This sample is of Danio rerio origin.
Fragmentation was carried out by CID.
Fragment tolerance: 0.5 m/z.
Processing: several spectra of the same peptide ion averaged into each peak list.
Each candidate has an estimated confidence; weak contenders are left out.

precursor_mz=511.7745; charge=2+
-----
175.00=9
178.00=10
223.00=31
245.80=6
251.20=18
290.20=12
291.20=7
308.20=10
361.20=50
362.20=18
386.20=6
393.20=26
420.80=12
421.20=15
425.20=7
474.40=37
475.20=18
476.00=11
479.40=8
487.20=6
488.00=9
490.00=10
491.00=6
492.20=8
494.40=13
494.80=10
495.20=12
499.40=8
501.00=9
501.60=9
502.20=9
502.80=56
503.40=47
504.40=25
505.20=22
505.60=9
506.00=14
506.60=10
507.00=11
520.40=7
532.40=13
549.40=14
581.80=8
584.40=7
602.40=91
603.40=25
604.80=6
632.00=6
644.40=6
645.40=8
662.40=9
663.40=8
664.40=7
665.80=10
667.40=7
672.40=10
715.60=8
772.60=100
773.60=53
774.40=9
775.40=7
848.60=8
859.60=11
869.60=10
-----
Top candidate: YSGLQIWR [99%]
Modified residues: none
Chemical formula: C48H71N13O12
Monoisotopic mass: 1021.5345 Da
Cleavages seen: 7 of 7
Matched peaks:
b2 251.20
b3-H2O 290.20
b3 308.20
y2 361.20
y2 iso1 362.20
b4 421.20
y3 474.40
precursor-H2O++ 502.80
b5-NH3 532.40
b5 549.40
y4-H2O 584.40
y4 602.40
y4 iso1 603.40
b6-H2O 644.40
b6-NH3 645.40
b6 662.40
y5 715.60
y6 772.60
y6 iso1 773.60
b7 848.60
y7 859.60